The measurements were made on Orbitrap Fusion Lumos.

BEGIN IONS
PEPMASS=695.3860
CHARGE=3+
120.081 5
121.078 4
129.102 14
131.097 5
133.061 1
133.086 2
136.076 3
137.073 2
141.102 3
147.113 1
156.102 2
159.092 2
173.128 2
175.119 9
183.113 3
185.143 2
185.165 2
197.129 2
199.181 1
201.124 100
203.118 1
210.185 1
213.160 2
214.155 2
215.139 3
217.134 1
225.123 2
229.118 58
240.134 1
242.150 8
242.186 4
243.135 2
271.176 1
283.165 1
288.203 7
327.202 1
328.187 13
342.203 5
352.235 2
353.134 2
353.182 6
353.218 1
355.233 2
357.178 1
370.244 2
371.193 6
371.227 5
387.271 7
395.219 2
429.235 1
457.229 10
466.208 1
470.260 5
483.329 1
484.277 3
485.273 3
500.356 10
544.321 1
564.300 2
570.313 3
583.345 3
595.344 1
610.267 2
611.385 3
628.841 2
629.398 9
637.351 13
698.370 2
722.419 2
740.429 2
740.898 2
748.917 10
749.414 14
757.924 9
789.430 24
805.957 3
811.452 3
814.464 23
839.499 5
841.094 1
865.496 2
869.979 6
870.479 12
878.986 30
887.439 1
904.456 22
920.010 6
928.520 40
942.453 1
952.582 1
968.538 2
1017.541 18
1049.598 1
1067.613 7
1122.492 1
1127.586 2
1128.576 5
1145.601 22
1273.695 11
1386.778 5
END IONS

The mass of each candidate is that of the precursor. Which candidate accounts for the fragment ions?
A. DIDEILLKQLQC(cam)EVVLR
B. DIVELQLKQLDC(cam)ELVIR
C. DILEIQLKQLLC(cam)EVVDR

Choose B, DIVELQLKQLDC(cam)ELVIR. b and y ions with a match: 5 for A, 24 for B and 4 for C.

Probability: 99%
Fragment matches:
  175.12 y1
  185.17 int IV-CO
  201.12 a2
  213.16 int IV
  214.16 int LQ-CO
  215.14 int EL-CO
  225.12 int EL-H2O
  229.12 b2
  242.15 int LQ
  242.19 int LK
  243.14 int EL
  271.18 y2-NH3
  288.20 y2
  328.19 b3
  342.20 int IVE
  353.18 int ELQ-H2O
  355.23 int LQL
  357.18 int QLD
  370.24 y3-NH3
  371.19 int ELQ
  387.27 y3
  395.22 y6^2+
  429.24 a4
  457.23 b4
  470.26 int VELQ
  483.33 y4-NH3
  484.28 int ELQL
  485.27 int KQLD
  500.36 y4
  564.30 y9-H2O^2+
  570.31 b5
  611.39 y5-H2O
  628.84 y10-NH3^2+
  629.40 y5
  637.35 y10^2+
  698.37 b6
  748.92 y12-H2O^2+
  749.41 y12-NH3^2+
  757.92 y12^2+
  789.43 y6
  805.96 y13-NH3^2+
  811.45 b7
  814.46 y13^2+
  869.98 y14-H2O^2+
  870.48 y14-NH3^2+
  878.99 y14^2+
  904.46 y7
  920.01 y15-NH3^2+
  928.52 y15^2+
  1017.54 y8
  1049.60 b9-H2O
  1067.61 b9
  1127.59 y9-H2O
  1128.58 y9-NH3
  1145.60 y9
  1273.70 y10
  1386.78 y11